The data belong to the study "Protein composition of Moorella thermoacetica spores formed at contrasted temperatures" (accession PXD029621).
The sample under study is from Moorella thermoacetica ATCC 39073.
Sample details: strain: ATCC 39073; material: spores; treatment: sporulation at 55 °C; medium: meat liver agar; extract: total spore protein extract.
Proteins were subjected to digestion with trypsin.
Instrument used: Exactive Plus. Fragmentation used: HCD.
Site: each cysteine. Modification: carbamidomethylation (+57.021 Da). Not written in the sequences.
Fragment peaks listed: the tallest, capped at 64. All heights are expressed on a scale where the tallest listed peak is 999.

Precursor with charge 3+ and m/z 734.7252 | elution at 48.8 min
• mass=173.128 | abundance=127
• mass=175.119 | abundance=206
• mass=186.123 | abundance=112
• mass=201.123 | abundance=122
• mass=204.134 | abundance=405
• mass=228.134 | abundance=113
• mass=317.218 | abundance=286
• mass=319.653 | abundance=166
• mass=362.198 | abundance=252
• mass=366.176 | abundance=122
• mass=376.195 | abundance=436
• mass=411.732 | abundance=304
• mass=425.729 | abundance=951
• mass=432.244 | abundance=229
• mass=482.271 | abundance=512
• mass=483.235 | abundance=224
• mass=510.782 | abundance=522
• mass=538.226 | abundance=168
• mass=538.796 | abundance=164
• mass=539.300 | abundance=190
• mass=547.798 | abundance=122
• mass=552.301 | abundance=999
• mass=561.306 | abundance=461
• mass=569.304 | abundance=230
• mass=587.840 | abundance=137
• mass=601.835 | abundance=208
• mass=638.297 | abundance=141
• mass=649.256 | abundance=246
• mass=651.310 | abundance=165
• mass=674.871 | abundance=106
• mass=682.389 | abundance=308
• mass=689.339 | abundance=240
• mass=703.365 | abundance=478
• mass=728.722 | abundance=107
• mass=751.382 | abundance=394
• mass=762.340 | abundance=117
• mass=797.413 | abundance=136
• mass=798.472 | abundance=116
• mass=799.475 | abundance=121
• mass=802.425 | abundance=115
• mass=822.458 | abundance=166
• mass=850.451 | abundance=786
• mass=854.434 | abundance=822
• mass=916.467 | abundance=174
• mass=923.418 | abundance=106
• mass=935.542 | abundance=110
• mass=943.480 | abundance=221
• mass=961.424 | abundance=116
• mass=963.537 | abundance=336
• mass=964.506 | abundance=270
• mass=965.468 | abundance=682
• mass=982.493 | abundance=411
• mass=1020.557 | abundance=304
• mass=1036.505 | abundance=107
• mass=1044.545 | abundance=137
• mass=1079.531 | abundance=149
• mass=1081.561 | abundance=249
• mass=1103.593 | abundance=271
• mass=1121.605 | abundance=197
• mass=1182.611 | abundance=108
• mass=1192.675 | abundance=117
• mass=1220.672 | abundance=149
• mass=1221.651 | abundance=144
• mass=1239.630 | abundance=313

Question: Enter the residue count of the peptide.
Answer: The peptide has 21 residues.

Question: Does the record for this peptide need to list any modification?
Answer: No modifications to list.

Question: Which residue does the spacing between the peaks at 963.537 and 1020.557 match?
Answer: Subtraction gives 57.020, which matches the residue mass of glycine (G) (57.021).

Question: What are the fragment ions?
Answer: 552.301 = b11-H2O++, 425.729 = b8++, 854.434 = y8+, 850.451 = b8+, 965.468 = y9-NH3+, 510.782 = b10++, 482.271 = b9++, 561.306 = b11++, 376.195 = b7++, 982.493 = y9+, 204.134 = y2+, 751.382 = b7+, 963.537 = b9+, 1239.630 = y12+, 682.389 = y6+, 1020.557 = b10+, 317.218 = y3+, 1103.593 = b11-H2O+, 1081.561 = y10+, 569.304 = y5+, 432.244 = y4+, 483.235 = y9-NH3++, 943.480 = b18++, 601.835 = b12-H2O++, 1121.605 = b11+, 319.653 = b6++, 822.458 = a8+, 1220.672 = b12+, 638.297 = b6+, 797.413 = y7+, 173.128 = TV-CO internal, 366.176 = DLH internal, 201.123 = TV internal, 1192.675 = a12+, 228.134 = VQ internal, 186.123 = y2-H2O+, 935.542 = a9+, 1182.611 = y11+, 728.722 = p-H2O+++, 674.871 = b13++

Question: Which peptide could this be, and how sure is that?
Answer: HGTRGEIVLGTVQGDLHDIGK
Assignment confidence: confident
Could also be: -

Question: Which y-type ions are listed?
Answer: y2, y3, y4, y5, y6, y7, y8, y9, y10, y11 and y12.

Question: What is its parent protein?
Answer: Cobalamin B12-binding protein (Moth_1447, Q2RII2), residues 416 to 436.

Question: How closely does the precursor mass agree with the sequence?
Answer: The m/z should be 734.7257 in theory, so the error is -0.7 ppm.

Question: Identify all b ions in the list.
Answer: b6, b7, b8, b9, b10, b11, b12, b13 and b18.